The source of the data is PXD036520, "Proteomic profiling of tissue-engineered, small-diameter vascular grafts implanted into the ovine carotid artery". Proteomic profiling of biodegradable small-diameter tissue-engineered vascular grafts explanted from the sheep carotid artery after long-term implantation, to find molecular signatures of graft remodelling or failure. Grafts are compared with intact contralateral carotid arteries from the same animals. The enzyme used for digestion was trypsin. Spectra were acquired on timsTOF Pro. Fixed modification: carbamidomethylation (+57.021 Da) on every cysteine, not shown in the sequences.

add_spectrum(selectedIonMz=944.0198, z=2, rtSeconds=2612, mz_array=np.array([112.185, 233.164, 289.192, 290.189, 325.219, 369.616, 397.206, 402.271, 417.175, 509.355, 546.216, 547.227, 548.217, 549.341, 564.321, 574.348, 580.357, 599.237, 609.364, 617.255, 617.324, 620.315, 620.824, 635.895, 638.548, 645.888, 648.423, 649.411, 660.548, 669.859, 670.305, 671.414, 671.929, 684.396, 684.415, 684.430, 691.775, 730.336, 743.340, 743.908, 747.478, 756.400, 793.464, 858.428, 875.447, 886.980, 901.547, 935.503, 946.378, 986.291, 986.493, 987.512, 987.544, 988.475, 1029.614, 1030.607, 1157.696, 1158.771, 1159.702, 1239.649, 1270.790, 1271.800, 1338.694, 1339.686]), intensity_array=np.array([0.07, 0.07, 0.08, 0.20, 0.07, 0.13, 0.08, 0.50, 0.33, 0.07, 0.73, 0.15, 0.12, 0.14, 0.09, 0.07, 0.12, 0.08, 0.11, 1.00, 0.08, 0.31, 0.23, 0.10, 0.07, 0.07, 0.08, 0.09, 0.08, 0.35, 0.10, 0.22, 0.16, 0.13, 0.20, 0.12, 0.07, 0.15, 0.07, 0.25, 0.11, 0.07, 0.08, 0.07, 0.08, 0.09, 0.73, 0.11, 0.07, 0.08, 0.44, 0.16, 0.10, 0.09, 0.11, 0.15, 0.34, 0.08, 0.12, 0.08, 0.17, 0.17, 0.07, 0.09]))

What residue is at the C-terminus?
Lysine (K)

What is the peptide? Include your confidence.
[-17.0265]-QTFGEAIKQPGVVFIAAK
ID confidence: near certain

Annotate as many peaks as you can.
{"289.192": "y3", "402.271": "y4", "417.175": "b4", "546.216": "b5", "549.341": "y5", "599.237": "b6-H2O", "617.255": "b6", "620.315": "b12++", "635.895": "y12++", "669.859": "b13++", "671.414": "y13++", "730.336": "b7", "747.478": "y7", "858.428": "b8", "901.547": "y9", "935.503": "precursor-NH3++", "986.493": "b9", "1029.614": "y10", "1157.696": "y11", "1239.649": "b12", "1270.790": "y12", "1271.800": "y12 iso1", "1338.694": "b13"}

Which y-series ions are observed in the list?
y3, y4, y5, y7, y9, y10, y11, y12 and y13.